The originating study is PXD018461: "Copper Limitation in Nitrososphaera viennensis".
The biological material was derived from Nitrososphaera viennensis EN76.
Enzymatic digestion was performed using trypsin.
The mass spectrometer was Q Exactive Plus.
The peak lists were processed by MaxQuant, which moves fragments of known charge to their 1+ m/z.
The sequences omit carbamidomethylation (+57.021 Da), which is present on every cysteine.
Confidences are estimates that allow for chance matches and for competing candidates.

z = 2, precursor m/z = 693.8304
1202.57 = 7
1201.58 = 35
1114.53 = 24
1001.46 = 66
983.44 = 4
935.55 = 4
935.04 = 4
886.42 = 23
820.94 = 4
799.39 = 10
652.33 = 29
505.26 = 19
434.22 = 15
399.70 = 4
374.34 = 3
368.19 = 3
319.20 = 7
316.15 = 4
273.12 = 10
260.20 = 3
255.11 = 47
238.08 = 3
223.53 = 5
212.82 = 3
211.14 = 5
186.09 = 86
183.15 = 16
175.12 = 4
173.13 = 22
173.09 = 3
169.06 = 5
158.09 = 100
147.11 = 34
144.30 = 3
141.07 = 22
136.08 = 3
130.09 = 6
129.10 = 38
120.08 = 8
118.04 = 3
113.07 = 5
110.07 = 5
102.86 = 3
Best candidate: NASLDSFFADTAK, probability 99%
Chemical formula: C61H91N15O22 | Calculated monoisotopic mass: 1385.6463 Da | Precursor error: -0.0 ppm | Matched intensity: 81% | Bond coverage: 10 of 12 | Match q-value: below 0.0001 | Measured neutral mass: 1385.646 Da | Order not shown by the fragments: N1-A2, T11-A12
Peaks accounted for: 120.08 = Imm-F; 129.10 = y1-H2O; 130.09 = y1-NH3; 147.11 = y1; 158.09 = a2; 169.06 = b2-NH3; 173.09 = TA internal; 186.09 = b2; 255.11 = b3-H2O; 273.12 = b3; 316.15 = SLD internal; 319.20 = y3; 368.19 = b4-H2O; 434.22 = y4; 505.26 = y5; 652.33 = y6; 799.39 = y7; 886.42 = y8; 983.44 = y9-H2O; 1001.46 = y9; 1114.53 = y10; 1201.58 = y11